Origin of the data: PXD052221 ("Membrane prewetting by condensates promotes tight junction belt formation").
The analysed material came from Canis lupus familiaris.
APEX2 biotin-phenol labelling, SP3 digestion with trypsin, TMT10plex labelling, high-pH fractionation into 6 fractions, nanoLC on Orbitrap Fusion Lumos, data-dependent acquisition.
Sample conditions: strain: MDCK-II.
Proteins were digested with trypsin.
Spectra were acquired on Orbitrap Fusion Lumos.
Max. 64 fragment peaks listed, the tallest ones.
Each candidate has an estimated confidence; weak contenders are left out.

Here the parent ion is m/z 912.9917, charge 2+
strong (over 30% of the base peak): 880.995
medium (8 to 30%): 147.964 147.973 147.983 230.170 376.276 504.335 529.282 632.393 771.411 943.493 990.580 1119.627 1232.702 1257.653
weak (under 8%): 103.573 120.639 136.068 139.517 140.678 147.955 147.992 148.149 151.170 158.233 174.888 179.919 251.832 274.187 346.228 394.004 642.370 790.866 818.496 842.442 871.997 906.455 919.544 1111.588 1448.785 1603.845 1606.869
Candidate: (+229.16)-M(+15.99)SELEATSVQQK(+229.16) [99%]
Chemical formula: C71[13C]8H135N17[15N]2O27S | Calculated monoisotopic mass: 1823.9705 Da | Mass error: -0.9 ppm | Intensity explained: 65% | Bond coverage: 9 of 11 | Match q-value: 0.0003 | Source protein: Torsin-1A-interacting protein 1 (TOR1AIP1, A0A8I3MKN8) | Position in protein: 218-229 | Protein's organism: Canis lupus | Observed mass: 1823.969 Da
Fragment annotation: 230.17 tag ion, 376.28 y1, 504.34 y2, 529.28 b3-CH4SO, 632.39 y3, 642.37 b4-CH4SO, 771.41 b5-CH4SO, 818.50 y5, 842.44 b6-CH4SO, 881.00 precursor-CH4SO(2+), 906.46 b6, 919.54 y6, 943.49 b7-CH4SO, 990.58 y7, 1119.63 y8, 1232.70 y9, 1257.65 b10-CH4SO, 1448.79 y11